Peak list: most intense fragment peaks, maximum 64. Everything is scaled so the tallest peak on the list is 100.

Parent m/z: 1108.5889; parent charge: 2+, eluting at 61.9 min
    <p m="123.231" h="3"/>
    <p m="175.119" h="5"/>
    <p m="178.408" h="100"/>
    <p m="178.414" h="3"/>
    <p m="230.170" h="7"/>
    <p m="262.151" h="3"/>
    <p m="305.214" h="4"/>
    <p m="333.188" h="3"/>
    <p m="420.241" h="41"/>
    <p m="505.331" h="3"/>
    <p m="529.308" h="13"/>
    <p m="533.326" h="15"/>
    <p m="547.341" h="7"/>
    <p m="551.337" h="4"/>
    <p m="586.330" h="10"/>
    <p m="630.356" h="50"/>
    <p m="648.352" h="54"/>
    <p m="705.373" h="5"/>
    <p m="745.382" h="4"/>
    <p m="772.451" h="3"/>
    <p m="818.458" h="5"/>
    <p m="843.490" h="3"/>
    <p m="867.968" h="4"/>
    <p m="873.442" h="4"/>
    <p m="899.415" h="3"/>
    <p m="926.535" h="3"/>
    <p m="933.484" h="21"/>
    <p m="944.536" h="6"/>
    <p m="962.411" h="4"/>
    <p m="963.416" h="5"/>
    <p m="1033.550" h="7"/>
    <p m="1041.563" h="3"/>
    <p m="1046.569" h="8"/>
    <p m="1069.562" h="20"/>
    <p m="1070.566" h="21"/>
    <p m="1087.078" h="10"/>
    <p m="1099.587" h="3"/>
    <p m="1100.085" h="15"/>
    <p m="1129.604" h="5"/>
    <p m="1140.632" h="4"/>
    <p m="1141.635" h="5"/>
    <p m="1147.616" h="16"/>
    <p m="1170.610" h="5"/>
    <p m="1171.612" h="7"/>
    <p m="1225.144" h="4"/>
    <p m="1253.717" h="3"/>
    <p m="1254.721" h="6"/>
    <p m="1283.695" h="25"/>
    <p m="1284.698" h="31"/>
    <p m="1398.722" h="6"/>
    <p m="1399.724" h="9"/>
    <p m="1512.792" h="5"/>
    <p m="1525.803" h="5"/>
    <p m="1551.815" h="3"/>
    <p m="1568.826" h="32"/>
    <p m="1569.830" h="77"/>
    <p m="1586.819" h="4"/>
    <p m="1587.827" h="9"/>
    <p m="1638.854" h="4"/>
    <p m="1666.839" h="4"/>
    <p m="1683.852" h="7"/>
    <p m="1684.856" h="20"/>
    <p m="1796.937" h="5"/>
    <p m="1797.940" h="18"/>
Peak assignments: 175.119 y1 +R | 262.151 y2 +S | 333.188 y3 +A | 529.308 y5 +PV | 630.356 y6 +T | 745.382 y7 +D | 873.442 y8 +Q | 1069.562 y10 +PV | 1170.610 y11 +T | 1283.695 y12 +L | 1398.722 y13 +D | 1568.826 y15 +GI | 1683.852 y16 +N[Deamidated] | 1796.937 y17 +L | 420.241 b1 +[TMTpro]-D | 533.326 b2 +L | 648.352 b3 +N[Deamidated] | 705.373 b4 +G | 818.458 b5 +I | 933.484 b6 +D | 1046.569 b7 +L | 1147.616 b8 +T | 1586.819 b12 | 1666.839 y16-NH3 | 1129.604 b8-H2O | 505.331 a2 | 1099.587 precursor-H2O(2+) | 1100.085 precursor-NH3(2+) | 305.214 intact tag | 1070.566 y10 13C | 1171.612 y11 13C | 1284.698 y12 13C | 1399.724 y13 13C
Sequence: [TMTpro]-DLN[Deamidated]GIDLTPVQDTPVASR
Posterior probability: 99%
Intensity explained: 57%
Cleavages seen: 15 of 17
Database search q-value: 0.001
Protein's organism: Homo sapiens
Order taken from the database: P9-V10, P14-V15

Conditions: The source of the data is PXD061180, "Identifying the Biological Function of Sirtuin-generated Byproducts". Organism of origin: Homo sapiens. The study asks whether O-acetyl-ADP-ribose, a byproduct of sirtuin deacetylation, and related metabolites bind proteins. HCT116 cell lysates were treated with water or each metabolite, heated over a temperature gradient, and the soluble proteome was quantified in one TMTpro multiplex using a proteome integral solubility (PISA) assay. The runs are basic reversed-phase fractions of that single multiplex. Protease used: trypsin. For these measurements the instrument was Orbitrap Fusion Lumos and fragmentation was done by HCD.